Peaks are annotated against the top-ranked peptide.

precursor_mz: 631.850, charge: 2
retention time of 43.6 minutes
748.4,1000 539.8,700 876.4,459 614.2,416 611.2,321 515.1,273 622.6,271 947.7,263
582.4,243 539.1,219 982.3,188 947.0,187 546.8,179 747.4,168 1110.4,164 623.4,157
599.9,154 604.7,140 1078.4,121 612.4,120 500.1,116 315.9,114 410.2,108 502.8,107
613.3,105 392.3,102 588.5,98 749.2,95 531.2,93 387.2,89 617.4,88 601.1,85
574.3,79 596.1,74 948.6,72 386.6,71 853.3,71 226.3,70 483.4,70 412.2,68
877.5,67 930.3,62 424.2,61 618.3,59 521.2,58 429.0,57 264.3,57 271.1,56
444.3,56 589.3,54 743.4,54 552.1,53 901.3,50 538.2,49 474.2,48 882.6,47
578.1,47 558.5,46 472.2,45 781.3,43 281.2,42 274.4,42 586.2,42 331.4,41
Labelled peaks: 281.2 = y2, 410.2 = y3, 538.2 = y4, 748.4 = y6, 876.4 = y7, 474.2 = y8++, 1078.4 = y9, 539.8 = y9++, 315.9 = b3, 387.2 = b4, 515.1 = b5, 853.3 = b8, 982.3 = b9, 1110.4 = b10, 521.2 = y4-NH3, 930.3 = y8-NH3, 611.2 = b6-NH3, 622.6 = precursor-H2O++, 749.2 = y6 iso1, 877.5 = y7 iso1
Peptide call: AIMAQLPQEQK[Label:13C(6)]
Confidence in the match: very strong
Lower-ranked matches: n/a
Modifications: a heavy SILAC label on K11 | Formula: C48[13C]6H93N15O17S | Intensity explained: 49% | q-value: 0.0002 | Source protein: Catenin alpha-1 (Ctnna1, P26231) | Measured neutral mass: 1261.685 Da

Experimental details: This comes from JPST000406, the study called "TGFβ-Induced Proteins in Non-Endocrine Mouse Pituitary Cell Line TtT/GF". Taxonomy: Mus musculus. Experimental condition: strain: TtT/GF; material: cultured cells; silac mix: vehicle (light) and SB431542 TGFβ receptor I inhibitor (heavy); fraction: fraction 13. Protein cleavage by trypsin. Data were collected on LTQ Orbitrap. Expect fragment mass errors of up to 0.5 m/z.